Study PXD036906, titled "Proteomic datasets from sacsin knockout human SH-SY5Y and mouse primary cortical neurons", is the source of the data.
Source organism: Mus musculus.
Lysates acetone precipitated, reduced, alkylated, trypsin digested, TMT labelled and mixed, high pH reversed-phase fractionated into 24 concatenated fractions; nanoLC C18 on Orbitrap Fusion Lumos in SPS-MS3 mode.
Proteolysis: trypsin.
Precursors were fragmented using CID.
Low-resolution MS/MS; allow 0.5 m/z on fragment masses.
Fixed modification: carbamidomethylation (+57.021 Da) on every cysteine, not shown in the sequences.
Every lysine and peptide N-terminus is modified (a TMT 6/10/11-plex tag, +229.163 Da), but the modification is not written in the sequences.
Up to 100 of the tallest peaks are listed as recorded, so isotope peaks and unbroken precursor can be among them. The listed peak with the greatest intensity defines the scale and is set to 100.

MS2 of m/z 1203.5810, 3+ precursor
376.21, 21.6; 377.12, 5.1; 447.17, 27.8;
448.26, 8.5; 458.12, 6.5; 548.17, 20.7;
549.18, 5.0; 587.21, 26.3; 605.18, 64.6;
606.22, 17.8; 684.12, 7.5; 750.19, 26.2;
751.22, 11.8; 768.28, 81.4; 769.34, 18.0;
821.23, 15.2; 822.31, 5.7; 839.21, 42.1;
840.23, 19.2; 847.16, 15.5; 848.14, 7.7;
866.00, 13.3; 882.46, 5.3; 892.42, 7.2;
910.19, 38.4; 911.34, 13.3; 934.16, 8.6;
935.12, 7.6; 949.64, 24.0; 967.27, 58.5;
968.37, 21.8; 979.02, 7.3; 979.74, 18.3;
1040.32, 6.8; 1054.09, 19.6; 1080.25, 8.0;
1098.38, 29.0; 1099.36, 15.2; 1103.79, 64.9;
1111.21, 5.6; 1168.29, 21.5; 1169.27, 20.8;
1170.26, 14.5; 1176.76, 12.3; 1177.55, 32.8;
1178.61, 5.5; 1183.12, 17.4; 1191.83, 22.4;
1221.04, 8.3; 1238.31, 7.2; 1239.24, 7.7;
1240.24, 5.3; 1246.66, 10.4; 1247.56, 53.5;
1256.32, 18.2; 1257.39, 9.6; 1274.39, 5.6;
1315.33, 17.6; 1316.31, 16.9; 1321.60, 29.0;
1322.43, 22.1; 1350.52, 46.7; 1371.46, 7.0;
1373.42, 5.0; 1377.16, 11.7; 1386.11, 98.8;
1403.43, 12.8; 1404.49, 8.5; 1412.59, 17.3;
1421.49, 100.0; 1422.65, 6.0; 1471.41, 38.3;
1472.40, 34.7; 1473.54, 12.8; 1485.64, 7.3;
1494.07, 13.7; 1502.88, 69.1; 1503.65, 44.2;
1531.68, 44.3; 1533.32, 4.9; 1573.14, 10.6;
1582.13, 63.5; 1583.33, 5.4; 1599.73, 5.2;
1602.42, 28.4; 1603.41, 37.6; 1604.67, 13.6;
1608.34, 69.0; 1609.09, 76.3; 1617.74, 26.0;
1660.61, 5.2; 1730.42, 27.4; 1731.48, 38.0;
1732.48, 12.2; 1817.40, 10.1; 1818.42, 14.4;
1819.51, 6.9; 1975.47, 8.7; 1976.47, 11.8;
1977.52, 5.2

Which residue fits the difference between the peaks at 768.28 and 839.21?
It works out to 70.93, which fits alanine (A) (residue mass 71.04).

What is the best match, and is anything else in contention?
NNPEYSSFFGVMGASSAMVFSAMGAAYGTAK
Assignment confidence: confident
Runners-up: none found

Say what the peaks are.
y1 = 376.21 | y1 13C = 377.12 | y2 = 447.17 | y2 13C = 448.26 | b2 = 458.12 | y3 = 548.17 | y3 13C = 549.18 | y4-H2O = 587.21 | y4 = 605.18 | y4 13C = 606.22 | b4 = 684.12 | y5-H2O = 750.19 | y5-H2O 13C = 751.22 | y5 = 768.28 | y5 13C = 769.34 | y6-H2O = 821.23 | y6 = 839.21 | y6 13C = 840.23 | b5 = 847.16 | b5 13C = 848.14 | y7-H2O = 892.42 | y7 = 910.19 | y7 13C = 911.34 | b6 = 934.16 | y8 = 967.27 | y8 13C = 968.37 | b18(2+) = 1054.09 | y9 = 1098.38 | y9 13C = 1099.36 | b19(2+) = 1103.79 | b8 = 1168.29 | b20(2+) = 1176.76 | y23(2+) = 1221.04 | y11-H2O = 1238.31 | y11 or b22(2+) = 1256.32 | b9 = 1315.33 | b9 13C = 1316.31 | b23(2+) = 1321.60 | b24(2+) = 1350.52 | b25(2+) = 1386.11 | y12 = 1403.43 | y12 13C = 1404.49 | b26(2+) = 1421.49 | b11 = 1471.41 | b11 13C = 1472.40 | y13-NH3 = 1485.64 | b27(2+) or y13 = 1502.88 | b28(2+) = 1531.68 | b29(2+) = 1582.13 | b12 = 1602.42 | b30-H2O(2+) = 1608.34 | b14 = 1730.42

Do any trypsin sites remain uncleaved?
No, none.